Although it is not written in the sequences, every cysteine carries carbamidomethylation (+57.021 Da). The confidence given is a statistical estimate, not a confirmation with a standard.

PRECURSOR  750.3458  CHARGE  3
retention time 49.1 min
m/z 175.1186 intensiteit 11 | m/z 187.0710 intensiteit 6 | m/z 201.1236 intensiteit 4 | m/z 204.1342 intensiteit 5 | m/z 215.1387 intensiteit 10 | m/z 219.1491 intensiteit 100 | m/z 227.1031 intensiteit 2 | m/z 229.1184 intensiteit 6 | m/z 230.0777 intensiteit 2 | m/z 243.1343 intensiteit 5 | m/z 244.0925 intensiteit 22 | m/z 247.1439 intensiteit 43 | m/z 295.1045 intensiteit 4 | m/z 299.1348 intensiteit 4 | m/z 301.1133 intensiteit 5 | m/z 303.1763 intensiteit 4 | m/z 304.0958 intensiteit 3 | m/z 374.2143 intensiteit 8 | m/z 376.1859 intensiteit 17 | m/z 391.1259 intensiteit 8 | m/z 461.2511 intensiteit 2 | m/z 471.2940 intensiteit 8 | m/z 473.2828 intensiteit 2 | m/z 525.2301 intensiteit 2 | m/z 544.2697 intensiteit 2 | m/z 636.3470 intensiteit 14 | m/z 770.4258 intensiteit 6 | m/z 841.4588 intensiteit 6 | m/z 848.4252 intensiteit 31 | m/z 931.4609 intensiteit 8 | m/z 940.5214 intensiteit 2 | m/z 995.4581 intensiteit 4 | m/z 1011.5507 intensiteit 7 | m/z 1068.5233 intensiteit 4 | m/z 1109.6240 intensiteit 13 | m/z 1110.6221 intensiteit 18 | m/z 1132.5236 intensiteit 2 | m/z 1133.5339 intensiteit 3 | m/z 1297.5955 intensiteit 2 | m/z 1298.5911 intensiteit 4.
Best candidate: FVELANDVNDHM[+15.9949]PDYVAQR (0.99)
Mods: oxidation on M12
Calculated monoisotopic mass: 2248.0219 Da
Precursor mass error: -2.8 ppm
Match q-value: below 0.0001
Measured neutral mass: 2248.016 Da
Order taken from the database: F1-V2, L4-D10, P13-D14
What each peak is:
- 175.1186: y1
- 201.1236: internal VE-28
- 215.1387: internal EL-28
- 219.1491: a2
- 229.1184: internal VE
- 230.0777: internal ND
- 243.1343: internal EL
- 247.1439: b2
- 301.1133: internal AND
- 303.1763: y2
- 374.2143: y3
- 376.1859: b3
- 473.2828: y4
- 636.3470: y5
- 848.4252: y7
- 931.4609: y8-64
- 995.4581: y8
- 1068.5233: y9-64
- 1132.5236: y9
- 1297.5955: y11-64

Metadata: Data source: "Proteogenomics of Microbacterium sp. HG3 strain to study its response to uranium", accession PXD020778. Species: Microbacterium sp. Conditions of this sample: strain: HG3. Protease: trypsin. MS instrument: Q Exactive HF.